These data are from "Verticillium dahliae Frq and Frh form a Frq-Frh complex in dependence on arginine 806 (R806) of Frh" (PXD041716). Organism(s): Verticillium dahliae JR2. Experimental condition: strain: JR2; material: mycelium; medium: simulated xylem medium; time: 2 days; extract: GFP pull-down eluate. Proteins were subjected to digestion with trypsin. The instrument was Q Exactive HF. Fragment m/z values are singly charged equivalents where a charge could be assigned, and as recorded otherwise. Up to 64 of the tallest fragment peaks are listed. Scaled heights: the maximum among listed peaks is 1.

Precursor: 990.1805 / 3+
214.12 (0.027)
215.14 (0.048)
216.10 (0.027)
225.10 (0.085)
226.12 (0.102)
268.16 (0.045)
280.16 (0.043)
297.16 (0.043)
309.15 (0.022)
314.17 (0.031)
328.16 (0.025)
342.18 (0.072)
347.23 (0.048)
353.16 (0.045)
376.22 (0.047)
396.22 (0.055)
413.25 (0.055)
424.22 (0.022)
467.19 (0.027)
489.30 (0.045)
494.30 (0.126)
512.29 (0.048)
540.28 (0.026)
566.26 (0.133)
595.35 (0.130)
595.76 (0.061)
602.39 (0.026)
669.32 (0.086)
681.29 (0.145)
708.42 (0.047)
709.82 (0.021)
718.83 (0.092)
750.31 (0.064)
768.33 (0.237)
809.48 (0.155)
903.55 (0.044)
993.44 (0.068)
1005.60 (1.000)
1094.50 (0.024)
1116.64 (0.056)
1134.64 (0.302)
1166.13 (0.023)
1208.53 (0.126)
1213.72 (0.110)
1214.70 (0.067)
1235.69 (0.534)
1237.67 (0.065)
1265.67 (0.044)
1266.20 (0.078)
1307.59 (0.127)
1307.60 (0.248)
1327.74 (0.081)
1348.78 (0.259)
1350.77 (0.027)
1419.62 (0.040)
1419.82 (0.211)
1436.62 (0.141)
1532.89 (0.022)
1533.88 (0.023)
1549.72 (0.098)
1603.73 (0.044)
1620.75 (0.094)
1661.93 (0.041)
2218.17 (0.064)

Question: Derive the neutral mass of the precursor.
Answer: It is 2967.520 Da, since (m/z − 1.00728) × 3 gives that value.

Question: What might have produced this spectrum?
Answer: SHQNVDSPQTNVEIALTEPVTLTFSLK
Confidence in the match: almost certain

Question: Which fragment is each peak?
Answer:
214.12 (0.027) internal-NV
215.14 (0.048) internal-LT
216.10 (0.027) internal-TN
225.10 (0.085) b2
226.12 (0.102) internal-PQ
268.16 (0.045) n/a
280.16 (0.043) n/a
297.16 (0.043) n/a
309.15 (0.022) n/a
314.17 (0.031) internal-EIA
328.16 (0.025) n/a
342.18 (0.072) internal-QNV
347.23 (0.048) y3
353.16 (0.045) b3
376.22 (0.047) n/a
396.22 (0.055) n/a
413.25 (0.055) n/a
424.22 (0.022) n/a
467.19 (0.027) b4
489.30 (0.045) n/a
494.30 (0.126) y4
512.29 (0.048) n/a
540.28 (0.026) internal-PQTNV
566.26 (0.133) b5
595.35 (0.130) y5
595.76 (0.061) b11-H2O++
602.39 (0.026) n/a
669.32 (0.086) internal-PQTNVE
681.29 (0.145) b6
708.42 (0.047) y6
709.82 (0.021) b13-H2O++
718.83 (0.092) b13++
750.31 (0.064) b7-H2O
768.33 (0.237) b7
809.48 (0.155) y7
903.55 (0.044) n/a
993.44 (0.068) b9
1005.60 (1.000) y9
1094.50 (0.024) b10
1116.64 (0.056) y10-H2O
1134.64 (0.302) y10
1166.13 (0.023) n/a
1208.53 (0.126) b11
1213.72 (0.110) n/a
1214.70 (0.067) n/a
1235.69 (0.534) y11
1237.67 (0.065) n/a
1265.67 (0.044) n/a
1266.20 (0.078) n/a
1307.59 (0.127) n/a
1307.60 (0.248) b12
1327.74 (0.081) n/a
1348.78 (0.259) y12
1350.77 (0.027) n/a
1419.62 (0.040) b13-NH3
1419.82 (0.211) y13
1436.62 (0.141) b13
1532.89 (0.022) y14
1533.88 (0.023) n/a
1549.72 (0.098) b14
1603.73 (0.044) b15-NH3
1620.75 (0.094) b15
1661.93 (0.041) y15
2218.17 (0.064) n/a

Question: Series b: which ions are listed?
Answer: b2, b3, b4, b5, b6, b7, b9, b10, b11, b12, b13, b14 and b15.